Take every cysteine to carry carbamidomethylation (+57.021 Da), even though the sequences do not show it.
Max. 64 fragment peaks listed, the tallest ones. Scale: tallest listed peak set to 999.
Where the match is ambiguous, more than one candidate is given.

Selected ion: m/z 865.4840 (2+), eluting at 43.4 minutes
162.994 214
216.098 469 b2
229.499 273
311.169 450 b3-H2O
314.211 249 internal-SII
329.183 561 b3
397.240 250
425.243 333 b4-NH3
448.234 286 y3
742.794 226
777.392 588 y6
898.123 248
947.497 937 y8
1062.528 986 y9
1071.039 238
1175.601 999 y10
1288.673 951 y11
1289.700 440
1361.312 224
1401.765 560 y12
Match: QSIILLDGISEISWR (prob. 99%)
Mods: none; Chemical formula: C78H128N20O24; Calculated monoisotopic mass: 1728.9410 Da; Precursor error: +7.2 ppm; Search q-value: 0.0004; Measured neutral mass: 1728.953 Da; Residues whose order the peaks leave open: Q1-S2, G8-I9, S10-I12, S13-R15

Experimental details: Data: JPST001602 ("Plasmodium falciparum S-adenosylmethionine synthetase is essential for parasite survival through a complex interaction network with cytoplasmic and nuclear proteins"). Recorded for this sample: organism: Plasmodium falciparum; strain: NF54; extract: streptavidin pull-down of biotinylated proteins; method: nanoLC-MS/MS Orbitrap Exploris 480 DDA positive mode. The protease here was trypsin. Fragmentation by HCD.